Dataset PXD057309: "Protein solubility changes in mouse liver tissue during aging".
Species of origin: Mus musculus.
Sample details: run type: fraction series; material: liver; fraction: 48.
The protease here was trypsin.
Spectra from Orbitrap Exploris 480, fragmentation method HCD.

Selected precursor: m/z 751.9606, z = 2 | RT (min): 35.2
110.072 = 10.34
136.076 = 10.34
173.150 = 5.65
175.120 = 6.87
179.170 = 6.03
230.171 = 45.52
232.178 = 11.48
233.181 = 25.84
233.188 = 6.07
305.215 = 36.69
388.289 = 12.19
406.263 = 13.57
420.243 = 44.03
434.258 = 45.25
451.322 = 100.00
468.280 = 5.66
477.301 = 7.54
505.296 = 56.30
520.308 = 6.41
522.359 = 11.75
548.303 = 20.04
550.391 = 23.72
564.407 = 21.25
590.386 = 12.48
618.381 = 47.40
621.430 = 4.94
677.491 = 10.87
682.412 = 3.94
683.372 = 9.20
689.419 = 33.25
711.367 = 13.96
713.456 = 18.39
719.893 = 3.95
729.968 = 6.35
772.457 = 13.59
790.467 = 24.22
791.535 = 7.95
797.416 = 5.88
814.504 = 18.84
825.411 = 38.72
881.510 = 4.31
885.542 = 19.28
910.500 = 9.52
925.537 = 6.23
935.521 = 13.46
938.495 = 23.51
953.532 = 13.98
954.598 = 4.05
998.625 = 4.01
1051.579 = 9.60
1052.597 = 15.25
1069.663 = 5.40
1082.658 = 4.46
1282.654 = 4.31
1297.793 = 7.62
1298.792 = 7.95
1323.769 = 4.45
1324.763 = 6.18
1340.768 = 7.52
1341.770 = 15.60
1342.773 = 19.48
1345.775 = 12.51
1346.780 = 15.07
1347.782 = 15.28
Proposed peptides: {"[TMTpro]-EAIATYVK[TMTpro]": "99%"}
PTMs: a TMTpro tag on the N-terminus and a TMTpro tag on K8
Mass error: +4.3 ppm
Backbone bonds with an ion: 7 of 7
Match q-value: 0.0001
Species: Mus musculus
Observed mass: 1501.907 Da
Residues whose order the peaks leave open: none
Fragment matches: 451.322 y(1), 505.296 b(2), 618.381 b(3), 434.258 b(1), 305.215 cleaved tag, 689.419 b(4), 790.467 b(5), 550.391 y(2), 885.542 y(5), 814.504 y(4), 713.456 y(3), 1052.597 b(7), 953.532 b(6), 772.457 b(5)-H2O, 406.263 a(1), 935.521 b(6)-H2O, 590.386 a(3), 136.076 immonium Y, 477.301 a(2), 925.537 a(6), 1069.663 y(7), 998.625 y(6)